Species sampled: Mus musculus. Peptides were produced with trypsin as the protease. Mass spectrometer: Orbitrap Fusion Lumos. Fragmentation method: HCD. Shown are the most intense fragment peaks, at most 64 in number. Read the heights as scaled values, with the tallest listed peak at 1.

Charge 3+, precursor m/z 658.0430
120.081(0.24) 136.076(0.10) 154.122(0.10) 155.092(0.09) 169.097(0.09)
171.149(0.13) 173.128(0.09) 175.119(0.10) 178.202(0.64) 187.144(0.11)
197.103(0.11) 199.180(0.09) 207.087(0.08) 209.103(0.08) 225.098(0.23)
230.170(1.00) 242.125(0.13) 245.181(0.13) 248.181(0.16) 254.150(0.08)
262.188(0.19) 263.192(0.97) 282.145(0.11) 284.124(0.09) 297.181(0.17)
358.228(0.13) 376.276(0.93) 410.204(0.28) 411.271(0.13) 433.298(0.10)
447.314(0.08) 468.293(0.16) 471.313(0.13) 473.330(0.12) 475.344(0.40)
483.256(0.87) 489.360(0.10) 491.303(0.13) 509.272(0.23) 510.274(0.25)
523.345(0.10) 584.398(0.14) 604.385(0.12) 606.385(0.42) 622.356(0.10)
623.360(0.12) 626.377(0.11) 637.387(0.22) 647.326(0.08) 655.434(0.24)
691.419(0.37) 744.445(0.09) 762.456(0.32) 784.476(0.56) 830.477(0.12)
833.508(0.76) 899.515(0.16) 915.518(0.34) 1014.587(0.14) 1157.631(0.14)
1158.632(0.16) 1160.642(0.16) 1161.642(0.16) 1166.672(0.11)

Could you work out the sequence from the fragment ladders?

For the precursor at m/z 658.0430 in charge state 3+, the neutral mass is 1971.107 Da.

With water plus a proton (19.018) as the starting point, the y ladder from the C-terminus reads:
y1 376.276: +357.258 = K(+229.16)
y2 475.344: +99.068 = V
y3 606.385: +131.041 = M
y5 830.477: +224.092 = a gap consistent with H + S
Remainder from the last y ion to MH+: 1141.64 = a gap, left open

The b ions, taken from the N-terminus, build up from a proton (1.007):
b1 358.228: +357.221 = Q with the terminal +229.16
b2 471.313: +113.085 = L/I
b3 584.398: +113.085 = L/I
b4 655.434: +71.036 = A
b5 784.476: +129.042 = E
b6 915.518: +131.042 = M
b7 1014.587: +99.069 = V

Given the precursor mass, the b ion at 1014.587 and the y ion at 830.477 break bonds that are 128.06 apart: Q

From these steps alone: (+229.16)-QLLAEMVQ[224.092]MVK(+229.16). L stands for leucine or isoleucine, which have the same mass.

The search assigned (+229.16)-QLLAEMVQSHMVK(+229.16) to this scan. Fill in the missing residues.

The gap of 224.092 is SH, calculated 224.091.
The peptide's calculated mass is 1971.105 Da.

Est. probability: 0.99
Peak identities: 376.276 is y1 +K(+229.16), 475.344 is y2 +V, 606.385 is y3 +M, 830.477 is y5 +SH, 358.228 is b1 +(+229.16)-Q, 471.313 is b2 +L, 584.398 is b3 +L, 655.434 is b4 +A, 784.476 is b5 +E, 915.518 is b6 +M, 1014.587 is b7 +V, 230.170 is intact tag